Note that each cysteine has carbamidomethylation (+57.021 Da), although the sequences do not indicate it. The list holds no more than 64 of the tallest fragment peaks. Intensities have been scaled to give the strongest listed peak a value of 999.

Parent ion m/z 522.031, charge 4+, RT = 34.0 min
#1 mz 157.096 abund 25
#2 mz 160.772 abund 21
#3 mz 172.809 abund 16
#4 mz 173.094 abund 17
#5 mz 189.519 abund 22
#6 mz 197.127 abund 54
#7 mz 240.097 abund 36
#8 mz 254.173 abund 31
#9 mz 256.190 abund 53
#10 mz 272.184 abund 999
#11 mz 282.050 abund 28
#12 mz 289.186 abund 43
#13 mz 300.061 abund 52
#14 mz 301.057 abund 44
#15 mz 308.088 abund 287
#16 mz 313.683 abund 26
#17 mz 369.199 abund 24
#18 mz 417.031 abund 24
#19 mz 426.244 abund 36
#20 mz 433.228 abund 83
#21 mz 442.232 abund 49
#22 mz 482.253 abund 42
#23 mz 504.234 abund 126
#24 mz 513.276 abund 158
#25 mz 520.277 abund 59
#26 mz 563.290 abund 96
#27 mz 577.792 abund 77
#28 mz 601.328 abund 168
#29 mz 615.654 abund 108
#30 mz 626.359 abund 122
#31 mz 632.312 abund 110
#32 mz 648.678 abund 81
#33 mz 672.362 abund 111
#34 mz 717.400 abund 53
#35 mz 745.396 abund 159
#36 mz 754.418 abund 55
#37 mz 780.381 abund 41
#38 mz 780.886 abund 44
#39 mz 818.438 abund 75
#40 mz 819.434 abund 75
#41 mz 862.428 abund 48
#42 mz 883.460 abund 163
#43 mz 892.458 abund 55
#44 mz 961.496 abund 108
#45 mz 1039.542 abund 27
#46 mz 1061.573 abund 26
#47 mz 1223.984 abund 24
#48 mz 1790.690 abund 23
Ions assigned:
y8	818.438
b5	442.232
b6	513.276
b7	626.359
b11	1039.542
b11(2+)	520.277
b12(2+)	577.792
b18-NH3(2+)	862.428
y8 13C	819.434
Rank 1: VTSGPALERAGDLAAMLSNLV
ID confidence: moderate, 80%

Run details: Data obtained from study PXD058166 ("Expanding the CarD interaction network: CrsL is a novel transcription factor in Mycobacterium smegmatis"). The sample comes from Mycolicibacterium smegmatis. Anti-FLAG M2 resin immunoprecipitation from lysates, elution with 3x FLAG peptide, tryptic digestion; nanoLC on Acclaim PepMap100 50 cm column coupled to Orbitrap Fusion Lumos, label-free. Experimental condition: material: cells; genotype: CarD-FLAG; treatment: anhydrotetracycline induction; dose: 1 ng/mL anhydrotetracycline; time: stationary phase (24 h); medium: Middlebrook 7H9 with 0.2% glycerol and 0.05% Tween 80; extract: anti-FLAG immunoprecipitation eluate. Protease for the digest: trypsin. Acquired on Orbitrap Fusion Lumos with HCD.